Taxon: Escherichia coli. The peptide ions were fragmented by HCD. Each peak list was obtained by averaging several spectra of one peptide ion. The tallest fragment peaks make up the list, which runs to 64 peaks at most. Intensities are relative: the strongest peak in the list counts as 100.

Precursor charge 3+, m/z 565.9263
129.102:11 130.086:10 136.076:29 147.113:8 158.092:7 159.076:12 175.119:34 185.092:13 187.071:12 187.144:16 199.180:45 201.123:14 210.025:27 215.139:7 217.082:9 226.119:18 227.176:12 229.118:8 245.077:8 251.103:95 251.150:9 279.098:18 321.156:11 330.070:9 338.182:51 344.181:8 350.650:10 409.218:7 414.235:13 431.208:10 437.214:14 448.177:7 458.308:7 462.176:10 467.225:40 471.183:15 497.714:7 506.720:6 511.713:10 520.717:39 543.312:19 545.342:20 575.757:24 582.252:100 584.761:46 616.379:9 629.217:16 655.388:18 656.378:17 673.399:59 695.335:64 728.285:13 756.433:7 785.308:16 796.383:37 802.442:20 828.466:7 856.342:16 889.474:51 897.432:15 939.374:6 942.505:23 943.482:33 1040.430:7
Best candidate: GELHC(diox)VGATTLDEYR (almost certain)
Elemental formula: C70H110N20O27S; Theoretical neutral mass: 1694.7570 Da; Share of listed intensity explained: 33%; Residues whose order the peaks leave open: G1-E2, L3-H4, C5-A8
Explained peaks: 582.252 = y(4); 695.335 = y(5); 338.182 = y(2); 467.225 = y(3); 796.383 = y(6); 175.119 = y(1); 136.076 = immonium Y; 897.432 = y(7); 437.214 = b(4); 187.071 = b(2); 159.076 = a(2); 321.156 = y(2)-NH3; 431.208 = internal-TTLD; 409.218 = a(4); 158.092 = y(1)-NH3